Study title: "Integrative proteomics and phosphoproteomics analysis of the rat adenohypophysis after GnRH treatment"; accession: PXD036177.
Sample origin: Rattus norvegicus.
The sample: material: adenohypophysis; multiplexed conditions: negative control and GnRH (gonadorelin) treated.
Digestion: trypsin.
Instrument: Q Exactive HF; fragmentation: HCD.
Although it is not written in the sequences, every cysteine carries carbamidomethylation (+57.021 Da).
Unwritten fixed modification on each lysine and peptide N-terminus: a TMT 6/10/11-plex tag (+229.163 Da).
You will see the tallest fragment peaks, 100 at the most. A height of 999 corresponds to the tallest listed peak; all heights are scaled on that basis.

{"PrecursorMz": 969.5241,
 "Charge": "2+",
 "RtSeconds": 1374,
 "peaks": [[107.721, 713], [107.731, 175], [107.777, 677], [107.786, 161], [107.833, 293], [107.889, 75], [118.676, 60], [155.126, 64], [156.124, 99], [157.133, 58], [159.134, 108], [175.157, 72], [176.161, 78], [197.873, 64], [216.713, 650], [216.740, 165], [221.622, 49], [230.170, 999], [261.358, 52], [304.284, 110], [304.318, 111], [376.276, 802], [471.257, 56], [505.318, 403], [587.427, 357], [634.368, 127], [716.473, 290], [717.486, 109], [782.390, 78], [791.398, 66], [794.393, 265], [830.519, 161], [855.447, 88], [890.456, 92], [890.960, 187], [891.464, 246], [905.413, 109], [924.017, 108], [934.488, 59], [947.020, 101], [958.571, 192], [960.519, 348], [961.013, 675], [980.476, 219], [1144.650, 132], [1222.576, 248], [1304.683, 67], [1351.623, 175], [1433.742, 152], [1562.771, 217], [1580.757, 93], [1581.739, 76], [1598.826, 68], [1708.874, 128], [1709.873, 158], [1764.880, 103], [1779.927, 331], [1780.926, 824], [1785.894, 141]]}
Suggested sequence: KENQWCEEK
Conf.: confident
Modified residues: only the fixed ones
Error: +2.6 ppm
Backbone bonds with an ion: 8 of 8
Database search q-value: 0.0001
From protein: S-phase kinase-associated protein 1 (Skp1, Q6PEC4)
Neutral mass: 1937.034 Da
Residues the ladder does not order: none
Annotated peaks:
m/z 376.28: y1 +K
m/z 505.32: y2 +E
m/z 634.37: y3 +E
m/z 794.39: y4 +C
m/z 980.48: y5 +W
m/z 1222.58: y7 +NQ
m/z 1351.62: y8 +E
m/z 587.43: b1 +K
m/z 716.47: b2 +E
m/z 830.52: b3 +N
m/z 958.57: b4 +Q
m/z 1144.65: b5 +W
m/z 1304.68: b6 +C
m/z 1433.74: b7 +E
m/z 1562.77: b8 +E
m/z 960.52: prec-H2O^2+
m/z 961.01: prec-NH3^2+
m/z 230.17: whole tag